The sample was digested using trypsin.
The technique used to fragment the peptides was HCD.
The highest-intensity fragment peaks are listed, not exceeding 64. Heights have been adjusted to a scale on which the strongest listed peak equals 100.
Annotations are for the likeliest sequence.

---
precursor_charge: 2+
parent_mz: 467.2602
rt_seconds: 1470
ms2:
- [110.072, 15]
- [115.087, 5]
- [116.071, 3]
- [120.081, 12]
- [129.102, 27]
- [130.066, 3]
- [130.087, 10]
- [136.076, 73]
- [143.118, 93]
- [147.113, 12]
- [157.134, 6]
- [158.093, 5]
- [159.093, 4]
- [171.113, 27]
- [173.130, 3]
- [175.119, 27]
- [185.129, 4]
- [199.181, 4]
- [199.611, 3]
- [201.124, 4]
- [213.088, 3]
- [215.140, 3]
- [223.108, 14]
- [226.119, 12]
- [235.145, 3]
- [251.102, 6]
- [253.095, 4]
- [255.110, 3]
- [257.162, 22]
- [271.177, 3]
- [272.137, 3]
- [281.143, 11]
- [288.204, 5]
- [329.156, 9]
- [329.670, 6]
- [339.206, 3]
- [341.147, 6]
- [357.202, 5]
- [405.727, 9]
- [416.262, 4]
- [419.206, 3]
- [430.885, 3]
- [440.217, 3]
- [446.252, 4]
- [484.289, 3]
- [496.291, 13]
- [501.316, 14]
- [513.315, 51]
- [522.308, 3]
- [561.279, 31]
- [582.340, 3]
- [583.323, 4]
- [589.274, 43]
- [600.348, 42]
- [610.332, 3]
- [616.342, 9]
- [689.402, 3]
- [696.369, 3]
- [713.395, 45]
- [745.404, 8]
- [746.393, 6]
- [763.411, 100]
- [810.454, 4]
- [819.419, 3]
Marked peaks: 175.119 y1+, 288.204 y2+, 416.262 y3+, 513.315 y4+, 257.162 y4++, 600.348 y5+, 763.411 y6+, 171.113 b2+, 158.093 y1-NH3+, 271.177 y2-NH3+, 496.291 y4-NH3+, 582.340 y5-H2O+, 583.323 y5-NH3+, 745.404 y6-H2O+, 143.118 a2+, 223.108 internal-YS-CO, 226.119 internal-PQ, 251.102 internal-YS, 339.206 internal-PQL, 136.076 Imm-Y
Proposed sequence: AVYSPQLR
Reliability: 0.99
Other contenders: none in contention
Chemical formula: C42H68N12O12; Intensity explained: 58%; Bonds covered: 6 of 7; Observed mass: 932.506 Da; Order taken from the database: A1-V2